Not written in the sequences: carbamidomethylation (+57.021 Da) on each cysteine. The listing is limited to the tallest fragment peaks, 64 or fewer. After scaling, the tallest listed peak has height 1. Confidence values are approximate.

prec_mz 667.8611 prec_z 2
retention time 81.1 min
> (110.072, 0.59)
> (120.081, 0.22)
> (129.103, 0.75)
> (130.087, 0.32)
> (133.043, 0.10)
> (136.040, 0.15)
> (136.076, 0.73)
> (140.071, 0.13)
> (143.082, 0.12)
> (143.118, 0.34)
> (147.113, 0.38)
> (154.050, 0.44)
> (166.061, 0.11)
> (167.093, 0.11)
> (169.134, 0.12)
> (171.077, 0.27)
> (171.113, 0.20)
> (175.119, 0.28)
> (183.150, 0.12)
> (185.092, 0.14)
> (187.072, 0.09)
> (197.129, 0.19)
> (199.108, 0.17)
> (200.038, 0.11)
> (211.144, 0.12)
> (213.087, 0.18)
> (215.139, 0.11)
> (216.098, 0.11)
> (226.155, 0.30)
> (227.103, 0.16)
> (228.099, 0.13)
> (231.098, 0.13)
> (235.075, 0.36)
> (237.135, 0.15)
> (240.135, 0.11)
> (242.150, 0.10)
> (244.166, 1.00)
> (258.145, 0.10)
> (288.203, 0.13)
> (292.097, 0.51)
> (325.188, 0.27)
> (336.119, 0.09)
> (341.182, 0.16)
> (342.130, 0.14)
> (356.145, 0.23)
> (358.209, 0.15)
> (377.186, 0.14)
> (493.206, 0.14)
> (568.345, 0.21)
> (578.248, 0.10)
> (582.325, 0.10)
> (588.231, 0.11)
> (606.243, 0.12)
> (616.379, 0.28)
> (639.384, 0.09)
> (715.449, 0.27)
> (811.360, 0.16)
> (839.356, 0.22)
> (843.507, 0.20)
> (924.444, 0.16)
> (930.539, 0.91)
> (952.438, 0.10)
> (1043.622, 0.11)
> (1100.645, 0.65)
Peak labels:
175.119,y1 +R
288.203,y2 +L
616.379,y5 +NTL
715.449,y6 +V
843.507,y7 +Q
930.539,y8 +S
1043.622,y9 +L
1100.645,y10 +G
235.075,b2 +SM(+15.99)
292.097,b3 +G
171.077,b2-CH4SO
228.099,b3-CH4SO
341.182,b4-CH4SO
240.135,internal GLS-H2O
258.145,internal GLS
Sequences that fit:
* SM(+15.99)GLSQVNTLLR	99%
PTMs: oxidation on M2; Molecular formula: C55H99N17O19S; Explained intensity: 30%; Protein match: Ciliary rootlet coiled-coil protein 2 (Crocc2, F6XLV1); Protein positions: 163-174; Organism: Mus musculus; Order not fixed by the main ion series: S1-M2, N8-L10

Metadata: Sample species: Mus musculus. Sample details: strain: C57BL/6J; material: isolated lung alveolar type 2 cells; genotype: Sftpc I73T knock-in with Emc3 deletion in AT2 cells (I73T/CreERT;Emc3 flox/flox). The enzyme used for digestion was trypsin. Peptides were fragmented with HCD and the spectra were recorded on Q Exactive HF.